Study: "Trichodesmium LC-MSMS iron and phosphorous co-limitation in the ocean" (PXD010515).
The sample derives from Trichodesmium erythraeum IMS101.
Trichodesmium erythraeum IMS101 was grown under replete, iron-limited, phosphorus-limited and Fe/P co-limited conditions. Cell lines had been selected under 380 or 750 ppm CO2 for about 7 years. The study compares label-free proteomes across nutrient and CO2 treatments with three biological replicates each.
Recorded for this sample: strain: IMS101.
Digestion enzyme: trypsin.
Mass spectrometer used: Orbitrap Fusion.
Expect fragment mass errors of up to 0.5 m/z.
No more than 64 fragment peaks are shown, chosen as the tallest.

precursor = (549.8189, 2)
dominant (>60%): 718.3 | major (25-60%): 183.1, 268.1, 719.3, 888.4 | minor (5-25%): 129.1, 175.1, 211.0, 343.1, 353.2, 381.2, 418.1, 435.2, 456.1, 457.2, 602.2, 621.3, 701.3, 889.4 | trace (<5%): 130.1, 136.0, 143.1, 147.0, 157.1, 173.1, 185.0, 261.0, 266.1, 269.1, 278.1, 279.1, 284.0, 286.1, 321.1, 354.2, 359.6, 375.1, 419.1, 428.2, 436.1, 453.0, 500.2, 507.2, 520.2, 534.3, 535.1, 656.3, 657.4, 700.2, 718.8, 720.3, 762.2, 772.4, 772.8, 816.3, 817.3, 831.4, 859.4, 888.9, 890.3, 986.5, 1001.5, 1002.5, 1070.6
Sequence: PIGIPSVPYR (99%)
Mods: none | Molecular formula: C52H83N13O13 | Calculated monoisotopic mass: 1097.6233 Da | Precursor mass error: -0.1 ppm | Bond coverage: 8 of 9
Ions assigned:
ion	m/z
Y immonium	136.0
y1-H2O	157.1
y1	175.1
a2	183.1
b2	211.0
b3	268.1
y2-NH3	321.1
a4	353.2
b4	381.2
y3-NH3	418.1
y3-NH3 13C	419.1
y3	435.2
y3 13C	436.1
y4	534.3
y5	621.3
y6-H2O	700.2
y6-NH3	701.3
y6	718.3
y7	831.4
y8	888.4
y9	1001.5